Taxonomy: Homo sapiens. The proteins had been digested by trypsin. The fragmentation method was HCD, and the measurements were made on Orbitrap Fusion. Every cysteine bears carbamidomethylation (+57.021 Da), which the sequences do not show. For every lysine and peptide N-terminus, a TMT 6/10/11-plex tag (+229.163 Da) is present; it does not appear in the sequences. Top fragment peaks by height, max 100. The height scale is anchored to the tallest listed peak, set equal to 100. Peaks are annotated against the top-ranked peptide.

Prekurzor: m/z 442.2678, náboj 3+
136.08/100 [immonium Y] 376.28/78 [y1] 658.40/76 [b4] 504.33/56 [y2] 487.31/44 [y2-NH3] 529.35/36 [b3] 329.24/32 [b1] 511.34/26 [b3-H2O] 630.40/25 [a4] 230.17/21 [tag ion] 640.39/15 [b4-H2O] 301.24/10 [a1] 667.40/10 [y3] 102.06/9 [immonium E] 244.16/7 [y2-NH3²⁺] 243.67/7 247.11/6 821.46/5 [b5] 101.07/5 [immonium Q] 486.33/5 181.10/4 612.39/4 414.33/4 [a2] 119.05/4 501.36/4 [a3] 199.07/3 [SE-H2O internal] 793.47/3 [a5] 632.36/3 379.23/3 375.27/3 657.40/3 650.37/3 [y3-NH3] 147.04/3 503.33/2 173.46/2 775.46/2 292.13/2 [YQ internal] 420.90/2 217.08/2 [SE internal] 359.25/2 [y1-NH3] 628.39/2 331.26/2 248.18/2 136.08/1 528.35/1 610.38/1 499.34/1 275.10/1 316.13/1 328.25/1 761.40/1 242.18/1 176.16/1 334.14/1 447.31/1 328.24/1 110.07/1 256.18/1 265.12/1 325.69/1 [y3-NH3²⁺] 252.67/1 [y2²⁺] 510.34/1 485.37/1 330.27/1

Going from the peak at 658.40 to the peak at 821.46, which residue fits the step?
Observed 163.06, residue mass 163.06, matched to tyrosine (Y).

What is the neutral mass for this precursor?
1323.782 Da, which is the difference m/z − 1.00728 multiplied by 3.

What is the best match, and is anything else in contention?
VISEYQK (confidence 0.98)

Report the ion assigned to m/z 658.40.
The peak at m/z 658.40 is b4: the first 4 residues (VISE), charge 1+.

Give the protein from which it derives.
N-acetylneuraminate-9-phosphate synthase (NANS, Q9NR45), residues 199 to 205.

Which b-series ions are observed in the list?
b1, b3, b4 and b5.

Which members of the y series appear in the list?
y1, y2 and y3.